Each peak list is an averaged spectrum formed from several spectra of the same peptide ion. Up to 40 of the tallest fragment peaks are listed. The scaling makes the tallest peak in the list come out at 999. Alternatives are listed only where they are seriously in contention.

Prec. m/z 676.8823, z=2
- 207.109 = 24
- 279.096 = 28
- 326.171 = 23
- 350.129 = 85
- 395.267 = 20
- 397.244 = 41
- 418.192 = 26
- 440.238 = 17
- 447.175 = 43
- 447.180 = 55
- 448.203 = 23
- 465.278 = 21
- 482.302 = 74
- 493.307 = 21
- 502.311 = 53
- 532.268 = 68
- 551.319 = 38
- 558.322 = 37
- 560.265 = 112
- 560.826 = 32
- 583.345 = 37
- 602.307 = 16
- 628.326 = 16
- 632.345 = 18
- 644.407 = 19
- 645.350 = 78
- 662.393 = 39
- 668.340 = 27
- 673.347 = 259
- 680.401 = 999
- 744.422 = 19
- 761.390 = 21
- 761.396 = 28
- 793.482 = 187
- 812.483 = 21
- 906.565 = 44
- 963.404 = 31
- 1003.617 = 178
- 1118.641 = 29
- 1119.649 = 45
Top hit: AYDPLLPTPPLR
Estimated probability: 0.99
Modifications: none; Monoisotopic mass: 1351.7500 Da; Bond coverage: 7 of 11; Order not fixed by the main ion series: A1-Y2, P9-R12
Fragment assignments:
- 482.30: y4
- 583.35: y5
- 680.40: y6
- 793.48: y7
- 397.24: y7^2+
- 906.57: y8
- 1003.62: y9
- 502.31: y9^2+
- 1118.64: y10
- 350.13: b3
- 447.18: b4
- 560.27: b5
- 673.35: b6
- 465.28: y4-NH3
- 662.39: y6-H2O
- 493.31: y9-H2O^2+
- 632.35: y11-H2O^2+
- 207.11: a2
- 532.27: a5
- 645.35: a6
- 279.10: internal YD
- 326.17: internal DPL

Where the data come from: Derived from Zea mays. Fragmentation technique: CID.